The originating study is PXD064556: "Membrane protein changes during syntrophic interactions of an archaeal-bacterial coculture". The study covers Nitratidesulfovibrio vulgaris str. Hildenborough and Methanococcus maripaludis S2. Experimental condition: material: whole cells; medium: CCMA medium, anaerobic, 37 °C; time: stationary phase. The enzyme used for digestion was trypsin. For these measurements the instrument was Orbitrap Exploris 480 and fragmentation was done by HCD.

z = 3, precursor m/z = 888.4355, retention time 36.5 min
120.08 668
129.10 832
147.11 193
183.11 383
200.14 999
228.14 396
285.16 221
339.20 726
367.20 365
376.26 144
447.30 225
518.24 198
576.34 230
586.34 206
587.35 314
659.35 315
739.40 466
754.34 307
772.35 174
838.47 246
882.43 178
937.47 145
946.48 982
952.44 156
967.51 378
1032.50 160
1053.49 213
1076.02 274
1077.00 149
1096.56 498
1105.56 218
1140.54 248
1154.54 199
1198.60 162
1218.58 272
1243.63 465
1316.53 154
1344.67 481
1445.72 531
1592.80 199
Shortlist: {"QVGVESGDPTTFTTFEEVYEATKK": "99%"}
Modified residues: none
Theoretical neutral mass: 2662.2650 Da
Precursor mass error: +7.4 ppm
Explained intensity: 78%
Backbone bonds with an ion: 18 of 23
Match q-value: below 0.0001
From protein: Formate acetyltransferase, putative (DVU_2272, Q729S7)
Protein positions: 498-521
Protein's organism: Nitratidesulfovibrio vulgaris
Neutral mass: 2662.285 Da
Residues the ladder does not order: Q1-V2, G7-D8, P9-T11, T22-K23
Peak annotations: 147.11 is y1 +K | 376.26 is y3 +TK | 447.30 is y4 +A | 576.34 is y5 +E | 739.40 is y6 +Y | 838.47 is y7 +V | 967.51 is y8 +E | 1096.56 is y9 +E | 1243.63 is y10 +F | 1344.67 is y11 +T | 1445.72 is y12 +T | 1592.80 is y13 +F | 946.48 is y16^2 +PTT | 1032.50 is y18^2 +GD | 1076.02 is y19^2 +S | 1140.54 is y20^2 +E | 228.14 is b2 +QV | 285.16 is b3 +G | 772.35 is b8 | 1218.58 is b12 | 129.10 is y1-H2O | 937.47 is y16-H2O^2 | 367.20 is b4-NH3 | 754.34 is b8-H2O | 952.44 is b10-H2O | 1053.49 is b11-H2O | 200.14 is a2 | 882.43 is prec-H2O^3 | 120.08 is Imm-F